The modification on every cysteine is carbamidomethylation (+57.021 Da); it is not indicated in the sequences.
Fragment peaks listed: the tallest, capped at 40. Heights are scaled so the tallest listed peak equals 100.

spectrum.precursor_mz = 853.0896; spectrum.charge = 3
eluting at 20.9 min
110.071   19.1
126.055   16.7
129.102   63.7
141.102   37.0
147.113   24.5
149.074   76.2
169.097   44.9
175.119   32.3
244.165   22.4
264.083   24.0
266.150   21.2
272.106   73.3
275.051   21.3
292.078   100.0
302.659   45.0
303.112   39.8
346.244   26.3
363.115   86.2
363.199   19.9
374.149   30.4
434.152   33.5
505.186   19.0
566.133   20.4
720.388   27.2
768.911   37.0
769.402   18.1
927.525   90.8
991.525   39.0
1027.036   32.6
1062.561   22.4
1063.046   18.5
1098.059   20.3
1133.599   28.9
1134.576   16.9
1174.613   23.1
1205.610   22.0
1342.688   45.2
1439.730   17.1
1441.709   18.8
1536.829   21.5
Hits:
1. MCAAAAGAAVEIVHYDPAAAGVDAKK [fairly confident]
Modifications: only the fixed ones; Monoisotopic mass: 2556.2465 Da; Share of listed intensity explained: 66%; Bonds covered: 10 of 25; Protein: NAD-dependent epimerase/dehydratase domain-containing protein (LOC100829026, I1H2M6); Position in protein: 299-324; Organism: Brachypodium distachyon; Precursor neutral mass: 2556.247 Da; Order not fixed by the main ion series: M1-C2, G7-V13, Y15-D16, P17-D23, A24-K25
Annotated peaks:
110.071   19.1 <immonium H>
126.055   16.7 <none>
129.102   63.7 <y1-H2O>
141.102   37.0 <int(PA-CO)>
147.113   24.5 <y1>
149.074   76.2 <none>
169.097   44.9 <int(PA)>
175.119   32.3 <none>
244.165   22.4 <none>
264.083   24.0 <a2>
266.150   21.2 <none>
272.106   73.3 <none>
275.051   21.3 <none>
292.078   100.0 <b2>
302.659   45.0 <none>
303.112   39.8 <int(CAA)>
346.244   26.3 <y3>
363.115   86.2 <b3>
363.199   19.9 <none>
374.149   30.4 <int(CAAA)>
434.152   33.5 <b4>
505.186   19.0 <b5>
566.133   20.4 <none>
720.388   27.2 <none>
768.911   37.0 <y15-H2O^2>
769.402   18.1 <y15-NH3^2>
927.525   90.8 <y10>
991.525   39.0 <y20^2>
1027.036   32.6 <y21^2>
1062.561   22.4 <y22^2>
1063.046   18.5 <none>
1098.059   20.3 <y23^2>
1133.599   28.9 <y24^2>
1134.576   16.9 <none>
1174.613   23.1 <none>
1205.610   22.0 <y12>
1342.688   45.2 <y13>
1439.730   17.1 <none>
1441.709   18.8 <none>
1536.829   21.5 <y15-H2O>

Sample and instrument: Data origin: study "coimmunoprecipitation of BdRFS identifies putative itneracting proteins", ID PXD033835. The biological source of the sample is Brachypodium distachyon. Experimental condition: material: leaf; health: healthy; extract: co-immunoprecipitation eluate, in-gel trypsin digest. The digest was prepared with trypsin. Fragment spectra were generated by HCD and measured on Q Exactive HF.